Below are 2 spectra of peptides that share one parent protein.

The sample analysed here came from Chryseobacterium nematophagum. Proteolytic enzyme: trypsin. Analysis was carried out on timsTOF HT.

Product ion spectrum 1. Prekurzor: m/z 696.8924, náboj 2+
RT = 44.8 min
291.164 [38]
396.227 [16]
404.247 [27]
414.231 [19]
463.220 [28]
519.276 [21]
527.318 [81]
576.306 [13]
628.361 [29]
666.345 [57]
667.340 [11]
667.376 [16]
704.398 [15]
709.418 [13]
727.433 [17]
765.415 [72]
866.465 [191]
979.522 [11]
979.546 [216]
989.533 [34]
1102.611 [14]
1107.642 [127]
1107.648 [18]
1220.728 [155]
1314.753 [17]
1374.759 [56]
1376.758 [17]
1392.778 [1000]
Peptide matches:
  GN(+0.98)LKLTVFDISGK (0.95)
Fragment ions: y3 = 291.164 | b4-H2O = 396.227 | y4 = 404.247 | b4 = 414.231 | internal TVFD = 463.220 | y5 = 519.276 | b5 = 527.318 | b6 = 628.361 | y6 = 666.345 | b7-H2O = 709.418 | b7 = 727.433 | y7 = 765.415 | y8 = 866.465 | y9 = 979.546 | b9 = 989.533 | b10 = 1102.611 | y10 = 1107.642 | y11 = 1220.728 | precursor = 1392.778

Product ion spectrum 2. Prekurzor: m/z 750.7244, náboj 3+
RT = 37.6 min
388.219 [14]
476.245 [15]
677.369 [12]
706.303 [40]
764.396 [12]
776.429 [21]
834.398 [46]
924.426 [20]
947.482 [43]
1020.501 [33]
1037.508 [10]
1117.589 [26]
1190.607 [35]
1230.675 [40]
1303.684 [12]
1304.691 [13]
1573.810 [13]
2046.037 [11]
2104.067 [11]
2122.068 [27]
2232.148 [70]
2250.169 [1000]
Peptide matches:
  KGTQYVVQ(+0.98)DLGIIKDDASNGK (0.95)
Fragment ions: y5 = 476.245 | b6 = 677.369 | y7 = 706.303 | b7 = 776.429 | y8 = 834.398 | y9 = 947.482 | b9 = 1020.501 | y11 = 1117.589 | b11 = 1190.607 | y12 = 1230.675 | b12 = 1303.684 | b12 13C = 1304.691 | y15 = 1573.810 | b20 = 2104.067 | y20 = 2122.068 | precursor = 2250.169

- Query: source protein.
  T9SS C-terminal target domain-containing protein (D1632_00030, A0A3M7LGI3).

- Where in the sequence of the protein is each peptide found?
  KGTQYVVQDLGIIKDDASNGK (164-184), GNLKLTVFDISGK (327-339).

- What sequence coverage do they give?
  Coverage 9% (34/388 residues).